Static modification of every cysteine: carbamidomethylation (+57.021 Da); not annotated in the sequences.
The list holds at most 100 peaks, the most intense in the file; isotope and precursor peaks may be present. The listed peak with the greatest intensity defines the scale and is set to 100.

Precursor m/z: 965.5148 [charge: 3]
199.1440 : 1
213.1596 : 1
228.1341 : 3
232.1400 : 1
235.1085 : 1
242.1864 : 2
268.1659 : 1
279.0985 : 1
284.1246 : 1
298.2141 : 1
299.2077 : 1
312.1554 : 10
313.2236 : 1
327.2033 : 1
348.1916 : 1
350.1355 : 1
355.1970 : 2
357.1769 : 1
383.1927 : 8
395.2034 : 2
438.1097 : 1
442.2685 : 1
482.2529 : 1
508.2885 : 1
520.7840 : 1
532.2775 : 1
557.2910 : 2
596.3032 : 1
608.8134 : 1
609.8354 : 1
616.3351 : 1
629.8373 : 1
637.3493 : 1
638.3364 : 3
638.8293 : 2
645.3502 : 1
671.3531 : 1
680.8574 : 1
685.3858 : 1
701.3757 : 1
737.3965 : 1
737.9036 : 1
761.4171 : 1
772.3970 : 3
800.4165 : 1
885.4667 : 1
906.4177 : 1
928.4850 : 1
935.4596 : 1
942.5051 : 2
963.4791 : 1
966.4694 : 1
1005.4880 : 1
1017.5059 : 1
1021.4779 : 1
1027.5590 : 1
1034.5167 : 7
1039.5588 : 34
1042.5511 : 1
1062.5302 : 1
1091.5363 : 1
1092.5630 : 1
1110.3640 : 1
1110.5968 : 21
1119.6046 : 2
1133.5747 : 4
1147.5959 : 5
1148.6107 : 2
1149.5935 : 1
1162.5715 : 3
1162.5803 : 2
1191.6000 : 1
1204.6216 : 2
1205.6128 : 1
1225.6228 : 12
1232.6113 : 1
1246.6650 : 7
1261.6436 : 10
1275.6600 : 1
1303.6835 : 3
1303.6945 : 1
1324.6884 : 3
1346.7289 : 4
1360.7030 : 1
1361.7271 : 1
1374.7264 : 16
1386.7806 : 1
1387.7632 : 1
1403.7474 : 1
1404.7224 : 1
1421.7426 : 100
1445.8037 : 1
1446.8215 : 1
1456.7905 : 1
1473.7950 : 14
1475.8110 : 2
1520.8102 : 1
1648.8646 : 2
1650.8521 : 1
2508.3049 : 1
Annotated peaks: 1421.7426 [y13] | 1039.5588 [y9] | 1110.5968 [y10] | 1374.7264 [b13] | 1473.7950 [b14] | 1225.6228 [y11] | 312.1554 [int. PVD] | 383.1927 [int. PVDA] | 1034.5167 [b9] | 1246.6650 [b11] | 1147.5959 [b10] | 1346.7289 [a13] | 228.1341 [int. VGA] | 1324.6884 [y12] | 1303.6835 [b12] | 772.3970 [y6] | 1119.6046 [a10] | 942.5051 [y8] | 242.1864 [b2] | 1648.8646 [y16] | 395.2034 [y3] | 557.2910 [b5] | 1404.7224 [y13-NH3] | 1445.8037 [a14] | 327.2033 [int. VGAV] | 737.3965 [b14 2+] | 1520.8102 [y14] | 350.1355 [int. DYA] | 737.9036 [b14 2+ isotope] | 442.2685 [b4] | 800.4165 [b7] | 671.3531 [y5] | 313.2236 [b3] | 213.1596 [int. IV] | 232.1400 [y2] | 508.2885 [y4] | 963.4791 [b8] | 685.3858 [b6] | 348.1916 [int. YAI] | 1360.7030 [b26 2+] | 235.1085 [int. YA] | 268.1659 [int. AVP] | 928.4850 [b18 2+] | 279.0985 [int. DY] | 532.2775 [int. PGITY] | 284.1246 [int. DAP]
ID: LKAEDKDYAIVGAVPVDAPGITYIYGR - confident, 99%
PTMs: none | Theoretical neutral mass: 2893.5226 Da | Precursor error: +0.0 ppm | Matched intensity: 85% | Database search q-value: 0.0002 | Organism: Nitrososphaera viennensis | Stretches of unproven order: L1-K2, G20-I21

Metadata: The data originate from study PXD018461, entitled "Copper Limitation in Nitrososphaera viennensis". The sample originates from Nitrososphaera viennensis EN76. Sample conditions: strain: EN76; material: cells; treatment: copper limitation (TETA chelator); time: 13 days; extract: TRIzol protein extract. The digesting enzyme was trypsin. Data were collected on Q Exactive Plus. The software merged each recognised isotope cluster into one peak at charge 1.